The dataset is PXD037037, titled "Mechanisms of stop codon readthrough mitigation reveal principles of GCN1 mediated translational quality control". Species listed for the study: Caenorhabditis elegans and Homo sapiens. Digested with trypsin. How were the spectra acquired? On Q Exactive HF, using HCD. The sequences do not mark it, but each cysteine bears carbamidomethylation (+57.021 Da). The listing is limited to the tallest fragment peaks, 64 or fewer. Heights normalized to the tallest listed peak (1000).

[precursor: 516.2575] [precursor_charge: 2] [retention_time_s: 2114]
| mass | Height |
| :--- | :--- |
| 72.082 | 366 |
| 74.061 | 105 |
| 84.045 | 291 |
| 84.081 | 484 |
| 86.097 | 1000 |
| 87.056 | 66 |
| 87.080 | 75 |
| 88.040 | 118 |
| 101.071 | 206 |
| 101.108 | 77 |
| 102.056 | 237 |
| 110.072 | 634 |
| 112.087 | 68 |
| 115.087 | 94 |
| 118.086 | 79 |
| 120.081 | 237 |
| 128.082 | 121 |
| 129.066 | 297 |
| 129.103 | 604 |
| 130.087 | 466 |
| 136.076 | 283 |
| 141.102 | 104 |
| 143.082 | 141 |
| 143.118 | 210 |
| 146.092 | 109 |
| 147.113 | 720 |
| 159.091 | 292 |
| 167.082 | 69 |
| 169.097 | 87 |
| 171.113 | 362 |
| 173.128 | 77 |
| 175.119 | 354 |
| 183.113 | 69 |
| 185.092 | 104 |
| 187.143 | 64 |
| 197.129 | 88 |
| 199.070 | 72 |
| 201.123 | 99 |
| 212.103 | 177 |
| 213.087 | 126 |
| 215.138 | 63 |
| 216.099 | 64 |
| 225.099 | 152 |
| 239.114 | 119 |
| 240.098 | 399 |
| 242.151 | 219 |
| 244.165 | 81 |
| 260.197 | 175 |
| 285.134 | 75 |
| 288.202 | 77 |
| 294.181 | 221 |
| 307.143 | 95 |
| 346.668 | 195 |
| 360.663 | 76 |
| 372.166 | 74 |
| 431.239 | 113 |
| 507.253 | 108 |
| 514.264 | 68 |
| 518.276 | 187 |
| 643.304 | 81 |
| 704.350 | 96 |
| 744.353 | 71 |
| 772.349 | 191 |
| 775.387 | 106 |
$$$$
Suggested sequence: QQAWSHFK - secure, 99%
Modified residues: none; Theoretical neutral mass: 1030.4985 Da; Share of listed intensity explained: 45%; Bonds covered: 6 of 7; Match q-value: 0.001; Protein match: Amiloride-sensitive sodium channel (del-6, Q8MPW0); Location: 96-103; Species: Caenorhabditis elegans; Neutral mass: 1030.500 Da; Order not shown by the fragments: none
Peak annotations: y(1) at 147.11 | imm(H) at 110.07 | y(1)-H2O at 129.10 | imm(K-NH3) at 84.08 | y(1)-NH3 at 130.09 | b(2)-NH3 at 240.10 | imm(W) at 159.09 | imm(Q-NH3) at 84.05 | imm(F) at 120.08 | y(2) at 294.18 | a(1) at 101.07 | y(4) at 518.28 | b(2)-H2O at 239.11 | y(3) at 431.24 | prec-H2O++ at 507.25 | y(6) at 775.39 | y(5) at 704.35 | imm(K) at 101.11 | b(6)-H2O++ at 360.66 | internal SHF at 372.17